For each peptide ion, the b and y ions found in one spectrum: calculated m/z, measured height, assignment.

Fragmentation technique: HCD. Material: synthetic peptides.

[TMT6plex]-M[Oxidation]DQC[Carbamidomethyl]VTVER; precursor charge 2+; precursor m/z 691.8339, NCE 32
[
peak 175.1190 / 100 "y1"
peak 304.1616 / 9 "y2"
peak 377.2056 / 9 "b1"
peak 403.2299 / 7 "y3"
peak 492.2325 / 30 "b2"
peak 504.2776 / 11 "y4"
peak 603.3461 / 7 "y5"
peak 763.3767 / 9 "y6"
peak 780.3218 / 9 "b4"
peak 879.3902 / 17 "b5"
peak 891.4353 / 78 "y7"
peak 980.4379 / 17 "b6"
peak 1006.4622 / 30 "y8"
peak 1079.5062 / 11 "b7"
peak 1208.5488 / 28 "b8"
]

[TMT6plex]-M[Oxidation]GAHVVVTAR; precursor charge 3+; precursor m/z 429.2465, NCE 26
[
peak 175.1190 / 9 "y1"
peak 246.1561 / 2 "y2"
peak 321.6652 / 98 "b4++"
peak 322.7081 / 2 "y6++"
peak 347.2037 / 14 "y3"
peak 371.1994 / 29 "b5++"
peak 391.2376 / 6 "y7++"
peak 420.7336 / 11 "b6++"
peak 434.2271 / 4 "b2"
peak 446.2722 / 54 "y4"
peak 455.2669 / 1 "y9++"
peak 505.2642 / 23 "b3"
peak 545.3406 / 100 "y5"
peak 642.3231 / 21 "b4"
peak 644.4090 / 34 "y6"
peak 781.4679 / 1 "y7"
]

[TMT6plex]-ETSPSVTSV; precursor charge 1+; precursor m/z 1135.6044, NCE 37
[
peak 205.1183 / 5 "y2"
peak 306.1660 / 4 "y3"
peak 359.2128 / 100 "b1"
peak 460.2605 / 88 "b2"
peak 547.2925 / 99 "b3"
peak 589.3192 / 7 "y6"
peak 644.3453 / 5 "b4"
peak 731.3773 / 68 "b5"
peak 830.4457 / 23 "b6"
peak 931.4934 / 10 "b7"
peak 1018.5255 / 5 "b8"
]

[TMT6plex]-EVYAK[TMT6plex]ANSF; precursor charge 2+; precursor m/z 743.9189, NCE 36
[
peak 166.0863 / 2 "y1"
peak 253.1183 / 4 "y2"
peak 359.2128 / 100 "b1"
peak 458.2812 / 75 "b2"
peak 525.3234 / 57 "b5++"
peak 560.8420 / 38 "b6++"
peak 617.8635 / 79 "b7++"
peak 621.3445 / 63 "b3"
peak 661.3795 / 40 "b8++"
peak 692.3817 / 54 "b4"
peak 795.4562 / 37 "y5"
peak 866.4933 / 48 "y6"
peak 1029.5566 / 64 "y7"
peak 1120.6766 / 3 "b6"
peak 1128.6251 / 45 "y8"
]

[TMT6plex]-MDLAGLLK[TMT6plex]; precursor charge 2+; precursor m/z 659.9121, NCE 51
[
peak 361.2107 / 17 "b1"
peak 376.2757 / 22 "y1"
peak 476.2376 / 100 "b2"
peak 489.3598 / 9 "y2"
peak 589.3217 / 19 "b3"
peak 602.4438 / 2 "y3"
peak 659.4653 / 4 "y4"
peak 660.3588 / 16 "b4"
peak 717.3802 / 24 "b5"
peak 730.5024 / 2 "y5"
peak 830.4644 / 3 "b6"
peak 843.5865 / 1 "y6"
]

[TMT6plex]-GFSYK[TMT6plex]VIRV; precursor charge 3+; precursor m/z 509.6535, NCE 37
[
peak 118.0863 / 2 "y1"
peak 274.1874 / 4 "y2"
peak 287.1917 / 5 "b1"
peak 387.2714 / 5 "y3"
peak 434.2601 / 6 "b2"
peak 486.3398 / 2 "y4"
peak 503.8342 / 4 "y6++"
peak 521.3103 / 100 "b5++"
peak 547.3502 / 6 "y7++"
peak 570.8445 / 63 "b6++"
peak 620.8844 / 5 "y8++"
peak 627.3865 / 35 "b7++"
peak 1140.6818 / 1 "b6"
]

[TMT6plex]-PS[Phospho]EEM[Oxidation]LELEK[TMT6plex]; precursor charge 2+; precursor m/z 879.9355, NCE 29
[
peak 376.2757 / 100 "y1"
peak 494.2213 / 22 "b2"
peak 505.3183 / 31 "y2"
peak 618.4024 / 50 "y3"
peak 623.2639 / 16 "b3"
peak 747.4450 / 33 "y4"
peak 752.3065 / 23 "b4"
peak 860.5291 / 28 "y5"
peak 1007.5645 / 15 "y6"
peak 1012.4260 / 7 "b6"
peak 1136.6071 / 13 "y7"
peak 1141.4686 / 11 "b7"
peak 1265.6497 / 22 "y8"
peak 1383.5952 / 7 "b9"
]

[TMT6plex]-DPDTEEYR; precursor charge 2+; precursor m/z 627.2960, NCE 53
[
peak 175.1190 / 86 "y1"
peak 338.1823 / 51 "y2"
peak 345.1971 / 100 "b1"
peak 442.2499 / 11 "b2"
peak 467.2249 / 7 "y3"
peak 557.2769 / 58 "b3"
peak 596.2675 / 2 "y4"
peak 658.3245 / 6 "b4"
peak 697.3151 / 9 "y5"
peak 787.3671 / 2 "b5"
peak 812.3421 / 1 "y6"
peak 909.3948 / 3 "y7"
]